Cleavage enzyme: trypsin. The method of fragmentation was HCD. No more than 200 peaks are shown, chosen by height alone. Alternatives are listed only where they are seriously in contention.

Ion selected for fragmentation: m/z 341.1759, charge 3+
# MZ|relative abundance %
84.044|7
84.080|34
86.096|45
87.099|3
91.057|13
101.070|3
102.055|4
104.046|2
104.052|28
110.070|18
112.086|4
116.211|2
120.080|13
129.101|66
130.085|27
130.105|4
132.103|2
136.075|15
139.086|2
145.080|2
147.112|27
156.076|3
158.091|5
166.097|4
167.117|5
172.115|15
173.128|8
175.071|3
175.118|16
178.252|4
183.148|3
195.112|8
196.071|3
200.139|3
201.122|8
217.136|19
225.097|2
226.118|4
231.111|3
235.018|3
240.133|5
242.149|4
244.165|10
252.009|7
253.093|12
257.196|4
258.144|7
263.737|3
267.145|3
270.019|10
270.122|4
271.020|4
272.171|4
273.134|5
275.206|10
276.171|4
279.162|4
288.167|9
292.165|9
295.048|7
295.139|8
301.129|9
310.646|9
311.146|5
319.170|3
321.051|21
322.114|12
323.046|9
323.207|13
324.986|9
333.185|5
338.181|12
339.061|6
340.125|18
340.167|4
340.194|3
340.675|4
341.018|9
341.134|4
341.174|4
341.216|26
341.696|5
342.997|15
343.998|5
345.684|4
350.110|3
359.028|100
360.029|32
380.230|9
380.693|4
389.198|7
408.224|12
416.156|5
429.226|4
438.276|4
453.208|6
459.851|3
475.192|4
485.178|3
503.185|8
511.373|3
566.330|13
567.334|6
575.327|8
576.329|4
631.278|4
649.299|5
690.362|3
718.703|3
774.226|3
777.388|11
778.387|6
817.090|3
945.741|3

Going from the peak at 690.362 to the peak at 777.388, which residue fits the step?
The match is serine (S): gap 87.026, residue mass 87.032.

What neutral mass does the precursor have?
1020.506 Da, which is the difference m/z − 1.00728 multiplied by 3.

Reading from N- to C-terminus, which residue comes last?
K, that is, lysine.

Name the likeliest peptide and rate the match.
MLSDHYKK
P(correct): 99%

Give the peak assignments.
  84.080 immonium K-NH3
  86.096 immonium L/I
  87.099 immonium L/I M+1
  104.052 immonium M
  110.070 immonium H
  129.101 y1-H2O
  130.085 y1-NH3
  130.105 y1-H2O M+1
  136.075 immonium Y
  147.112 y1
  217.136 a2
  257.196 y2-H2O
  275.206 y2
  288.167 y4^2+
  322.114 internal-SDH-H2O
  340.125 internal-SDH
  341.174 precursor^3+
  345.684 y5^2+
  389.198 y6^2+
  416.156 internal-DHY
  429.226 internal-HYK
  438.276 y3
  453.208 internal-LSDH
  503.185 internal-SDHY
  575.327 y4
  576.329 y4 M+1
  690.362 y5
  777.388 y6
  778.387 y6 M+1

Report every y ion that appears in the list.
y1, y2, y3, y4, y5 and y6.

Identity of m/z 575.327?
That's y4 at m/z 575.327, in other words the last 4 residues (HYKK), charge 1+.

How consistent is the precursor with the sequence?
-0.4 ppm, based on a calculated m/z of 341.1760.

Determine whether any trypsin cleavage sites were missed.
Uncut after K7; total 1.